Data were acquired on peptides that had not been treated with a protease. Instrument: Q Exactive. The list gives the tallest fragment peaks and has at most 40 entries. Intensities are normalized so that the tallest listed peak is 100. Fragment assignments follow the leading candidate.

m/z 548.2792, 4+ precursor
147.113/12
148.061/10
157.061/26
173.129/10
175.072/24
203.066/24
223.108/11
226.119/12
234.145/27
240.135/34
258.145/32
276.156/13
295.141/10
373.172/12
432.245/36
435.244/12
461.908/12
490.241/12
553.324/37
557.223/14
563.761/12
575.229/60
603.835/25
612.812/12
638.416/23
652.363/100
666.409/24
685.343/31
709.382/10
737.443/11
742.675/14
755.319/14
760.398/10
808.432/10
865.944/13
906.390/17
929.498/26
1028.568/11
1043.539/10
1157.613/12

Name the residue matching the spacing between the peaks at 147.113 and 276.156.
The gap comes to 129.043. The residue that fits is glutamate (E), residue mass 129.043.

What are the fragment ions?
y1: 147.113
a2: 175.072
b2: 203.066
y2-H2O: 258.145
y2: 276.156
int. DEK: 373.172
y4: 432.245
y11+++: 435.244
b5-H2O: 557.223
b5: 575.229
y10++: 603.835
y11++: 652.363
y12++: 709.382
b7-H2O: 755.319
y14++: 808.432
y15++: 865.944

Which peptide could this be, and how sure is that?
#1 SDEKDPTNPFRFPNIGVEK (0.99)

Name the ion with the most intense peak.
The ion observed at m/z 652.363 is y11++. It represents the last 11 residues (PFRFPNIGVEK), charge 2+.